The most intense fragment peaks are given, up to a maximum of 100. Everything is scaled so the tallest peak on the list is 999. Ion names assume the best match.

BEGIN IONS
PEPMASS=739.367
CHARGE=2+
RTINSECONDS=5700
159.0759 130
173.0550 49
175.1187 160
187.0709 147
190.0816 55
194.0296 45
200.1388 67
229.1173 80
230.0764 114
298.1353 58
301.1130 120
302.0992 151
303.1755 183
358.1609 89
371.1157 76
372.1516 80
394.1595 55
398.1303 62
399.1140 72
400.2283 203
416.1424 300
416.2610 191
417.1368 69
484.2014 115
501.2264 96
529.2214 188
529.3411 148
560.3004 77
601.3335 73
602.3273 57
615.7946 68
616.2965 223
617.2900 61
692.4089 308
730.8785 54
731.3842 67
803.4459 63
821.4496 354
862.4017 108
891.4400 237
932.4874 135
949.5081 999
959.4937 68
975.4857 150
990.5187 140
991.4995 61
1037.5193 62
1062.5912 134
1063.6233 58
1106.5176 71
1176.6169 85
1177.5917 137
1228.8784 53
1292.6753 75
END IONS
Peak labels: y1 +R (175.1187); y2 +Q (303.1755); y3 +L (416.2610); y4 +L (529.3411); y5 +Y (692.4089); y6 +E (821.4496); y7 +Q (949.5081); y8 +I (1062.5912); b2 +DA (187.0709); b3 +D (302.0992); b4 +N (416.1424); b5 +I (529.2214); y6-H2O (803.4459); y7-NH3 (932.4874); b4-H2O (398.1303); b4-NH3 (399.1140); a2 (159.0759); a5 (501.2264); internal-DN (230.0764); internal-ADN (301.1130)
Assignment: DADNIQEYLLQR (firm, 99%)
PTMs: none
Intensity explained: 57%
Bond coverage: 10 of 11
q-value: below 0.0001
Protein's organism: Cricetulus griseus
Neutral mass: 1476.719 Da
Residues the ladder does not order: D1-A2

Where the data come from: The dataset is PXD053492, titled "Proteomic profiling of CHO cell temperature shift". Taxon: Cricetulus griseus. Experimental condition: strain: CHO-K1 (monoclonal antibody producing); material: cells; medium: SFM-II; treatment: temperature shift to 31 °C. The proteins underwent trypsin digestion. These are HCD spectra acquired on Orbitrap Eclipse.